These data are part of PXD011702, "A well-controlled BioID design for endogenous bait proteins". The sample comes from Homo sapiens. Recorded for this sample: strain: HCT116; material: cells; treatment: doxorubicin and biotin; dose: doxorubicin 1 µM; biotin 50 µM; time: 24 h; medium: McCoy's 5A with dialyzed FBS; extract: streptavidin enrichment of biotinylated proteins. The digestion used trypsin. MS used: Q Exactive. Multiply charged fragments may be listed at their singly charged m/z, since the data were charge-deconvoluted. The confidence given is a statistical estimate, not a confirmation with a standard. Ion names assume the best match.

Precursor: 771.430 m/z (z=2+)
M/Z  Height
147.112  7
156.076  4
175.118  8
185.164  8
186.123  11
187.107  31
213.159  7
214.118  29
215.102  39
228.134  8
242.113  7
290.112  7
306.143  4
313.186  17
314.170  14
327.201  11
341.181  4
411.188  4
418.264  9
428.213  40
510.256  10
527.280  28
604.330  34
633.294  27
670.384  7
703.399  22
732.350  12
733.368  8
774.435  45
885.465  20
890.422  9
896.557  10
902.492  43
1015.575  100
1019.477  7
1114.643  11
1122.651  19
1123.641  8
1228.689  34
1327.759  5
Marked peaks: y1 +K at 147.11, y4 +SLA at 418.26, y6 +GE at 604.33, y7 +V at 703.40, y8 +A at 774.44, y9 +Q at 902.49, y10 +L at 1015.58, y11 +V at 1114.64, y12 +N at 1228.69, y13 +V at 1327.76, b2 +DV at 215.10, b3 +V at 314.17, b4 +N at 428.21, b5 +V at 527.28, y9-NH3 at 885.47, b4-NH3 at 411.19, b5-NH3 at 510.26, a2 at 187.11, int(VL-CO) at 185.16, int(VN-CO) at 186.12, int(VL) at 213.16, int(VN) at 214.12, int(AVG) at 228.13, int(VVN) at 313.19, int(NVL) at 327.20
Putative peptide: DVVNVLQAVGESLAK, probability 99%
Modified residues: none
Elemental formula: C67H116N18O23
Calculated monoisotopic mass: 1540.8461 Da
Share of listed intensity explained: 81%
Backbone bonds with an ion: 10 of 14
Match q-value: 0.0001
Organism: Homo sapiens
Neutral mass: 1540.845 Da
Residues the ladder does not order: D1-V2, G10-E11, S12-A14